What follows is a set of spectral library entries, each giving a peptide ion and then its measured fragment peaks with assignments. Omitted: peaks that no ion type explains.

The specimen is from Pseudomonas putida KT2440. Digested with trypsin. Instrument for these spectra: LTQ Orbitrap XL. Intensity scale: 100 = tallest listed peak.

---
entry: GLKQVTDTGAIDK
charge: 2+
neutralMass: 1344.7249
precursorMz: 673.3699
moz: [129.102, 143.118, 147.113, 262.139, 299.207, 409.255, 427.265, 526.335, 588.316, 604.329, 719.358, 820.404, 919.471, 1030.500, 1047.533]
intensity: [100, 4, 7, 16, 6, 2, 16, 5, 27, 13, 2, 26, 29, 12, 22]
annotation: ["y1-H2O+", "a2+", "y1+", "y2+", "b3+", "b4-H2O+", "b4+", "b5+", "y11++", "y6+", "y7+", "y8+", "y9+", "y10-NH3+", "y10+"]
Posterior probability: 0.95
Could also be: GLKQVTDSGAIEK, 0.05

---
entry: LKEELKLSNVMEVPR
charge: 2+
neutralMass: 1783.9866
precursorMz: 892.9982
moz: [242.185, 272.171, 500.275, 613.354, 741.447, 772.412, 844.432, 854.531, 884.491, 931.462, 1044.546, 1172.640, 1285.725, 1414.765, 1513.819]
intensity: [11, 42, 22, 30, 28, 32, 11, 28, 13, 81, 100, 68, 27, 22, 5]
annotation: ["b2+", "y2+", "b4+", "b5+", "b6+", "y13++", "y7+", "b7+", "precursor-NH3++", "y8+", "y9+", "y10+", "b11+", "b12+", "b13+"]
Posterior probability: 0.98